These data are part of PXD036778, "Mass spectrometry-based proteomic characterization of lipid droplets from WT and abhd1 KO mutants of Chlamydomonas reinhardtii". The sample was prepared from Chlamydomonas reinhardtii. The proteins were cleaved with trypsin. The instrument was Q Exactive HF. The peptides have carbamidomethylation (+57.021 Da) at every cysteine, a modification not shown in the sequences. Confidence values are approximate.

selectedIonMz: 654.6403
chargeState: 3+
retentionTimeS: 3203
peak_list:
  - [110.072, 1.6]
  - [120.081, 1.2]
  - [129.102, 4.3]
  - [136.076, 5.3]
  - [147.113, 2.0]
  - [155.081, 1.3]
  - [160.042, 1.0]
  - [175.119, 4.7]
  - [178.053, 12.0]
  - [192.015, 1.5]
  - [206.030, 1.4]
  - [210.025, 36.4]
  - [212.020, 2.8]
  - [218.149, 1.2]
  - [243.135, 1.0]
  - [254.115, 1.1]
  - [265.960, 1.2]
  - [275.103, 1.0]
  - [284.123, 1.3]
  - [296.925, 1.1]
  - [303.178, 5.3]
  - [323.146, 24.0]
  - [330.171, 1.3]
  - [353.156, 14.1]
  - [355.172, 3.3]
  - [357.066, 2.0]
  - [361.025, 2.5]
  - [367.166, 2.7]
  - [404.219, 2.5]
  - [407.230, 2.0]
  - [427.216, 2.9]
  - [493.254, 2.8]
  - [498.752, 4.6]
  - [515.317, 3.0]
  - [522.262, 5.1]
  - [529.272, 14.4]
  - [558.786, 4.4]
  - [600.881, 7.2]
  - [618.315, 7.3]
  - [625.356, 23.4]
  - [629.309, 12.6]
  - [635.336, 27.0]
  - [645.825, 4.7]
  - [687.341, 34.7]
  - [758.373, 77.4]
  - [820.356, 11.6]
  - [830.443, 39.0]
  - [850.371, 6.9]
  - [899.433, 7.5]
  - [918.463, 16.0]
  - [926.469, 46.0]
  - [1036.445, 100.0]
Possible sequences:
  GRQTWEYDPAAGTPEQR (good)
Modified residues: none | Molecular formula: C84H124N26O29 | Calculated mass: 1960.9028 Da | Precursor error: -1.9 ppm | Matched intensity: 50% | Cleavages seen: 7 of 16 | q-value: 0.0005 | Neutral mass: 1960.899 Da | Order taken from the database: G1-W5, E6-D8, P9-A10, G12-T13, P14-E15
Peak annotations: immonium Y 136.08, y1 175.12, int(DPA) 284.12, y2 303.18, y4 529.27, b5 629.31, y6 687.34, y7 758.37, y9 926.47, b8 1036.45